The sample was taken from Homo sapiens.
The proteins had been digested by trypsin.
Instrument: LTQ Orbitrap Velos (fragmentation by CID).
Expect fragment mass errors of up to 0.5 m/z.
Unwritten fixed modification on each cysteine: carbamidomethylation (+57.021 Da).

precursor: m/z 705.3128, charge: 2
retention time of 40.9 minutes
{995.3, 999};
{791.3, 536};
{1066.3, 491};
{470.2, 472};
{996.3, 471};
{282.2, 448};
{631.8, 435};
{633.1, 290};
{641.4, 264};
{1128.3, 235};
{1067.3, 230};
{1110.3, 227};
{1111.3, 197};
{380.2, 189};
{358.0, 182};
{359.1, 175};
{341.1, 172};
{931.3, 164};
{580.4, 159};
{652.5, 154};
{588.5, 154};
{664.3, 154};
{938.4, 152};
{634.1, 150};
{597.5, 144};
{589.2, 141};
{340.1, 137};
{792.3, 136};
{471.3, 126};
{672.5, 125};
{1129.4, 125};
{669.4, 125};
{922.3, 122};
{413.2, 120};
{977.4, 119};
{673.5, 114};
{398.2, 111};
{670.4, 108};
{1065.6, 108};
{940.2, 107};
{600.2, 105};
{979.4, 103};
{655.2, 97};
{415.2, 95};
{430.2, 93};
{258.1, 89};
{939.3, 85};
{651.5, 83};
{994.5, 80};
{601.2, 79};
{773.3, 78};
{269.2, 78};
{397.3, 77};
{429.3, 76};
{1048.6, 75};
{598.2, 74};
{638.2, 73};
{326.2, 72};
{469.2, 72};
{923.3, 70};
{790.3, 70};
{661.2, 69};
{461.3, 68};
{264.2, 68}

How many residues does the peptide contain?
It contains 14 residues.

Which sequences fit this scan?
GASQAGM[+15.9949]TGYGMPR[+10.0083] (99%)

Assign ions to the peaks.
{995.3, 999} y9;
{791.3, 536} y7;
{1066.3, 491} y10;
{470.2, 472} y4;
{996.3, 471} y9 M+1;
{282.2, 448} y2;
{631.8, 435} none;
{633.1, 290} y5;
{641.4, 264} y12(2+);
{1128.3, 235} b12;
{1067.3, 230} y10 M+1;
{1110.3, 227} b12-18;
{1111.3, 197} none;
{380.2, 189} none;
{358.0, 182} none;
{359.1, 175} none;
{341.1, 172} none;
{931.3, 164} none;
{580.4, 159} none;
{652.5, 154} none;
{588.5, 154} none;
{664.3, 154} none;
{938.4, 152} y8;
{634.1, 150} y5 M+1;
{597.5, 144} none;
{589.2, 141} none;
{340.1, 137} none;
{792.3, 136} y7 M+1;
{471.3, 126} y4 M+1;
{672.5, 125} none;
{1129.4, 125} b12 M+1;
{669.4, 125} none;
{922.3, 122} b10-18;
{413.2, 120} y3;
{977.4, 119} y9-18;
{673.5, 114} none;
{398.2, 111} b5-17;
{670.4, 108} none;
{1065.6, 108} none;
{940.2, 107} b10;
{600.2, 105} none;
{979.4, 103} b11-18;
{655.2, 97} none;
{415.2, 95} b5;
{430.2, 93} none;
{258.1, 89} none;
{939.3, 85} y8 M+1;
{651.5, 83} none;
{994.5, 80} none;
{601.2, 79} none;
{773.3, 78} y7-18;
{269.2, 78} none;
{397.3, 77} b5-18;
{429.3, 76} none;
{1048.6, 75} y10-18;
{598.2, 74} none;
{638.2, 73} none;
{326.2, 72} b4-18;
{469.2, 72} none;
{923.3, 70} none;
{790.3, 70} none;
{661.2, 69} none;
{461.3, 68} none;
{264.2, 68} y2-18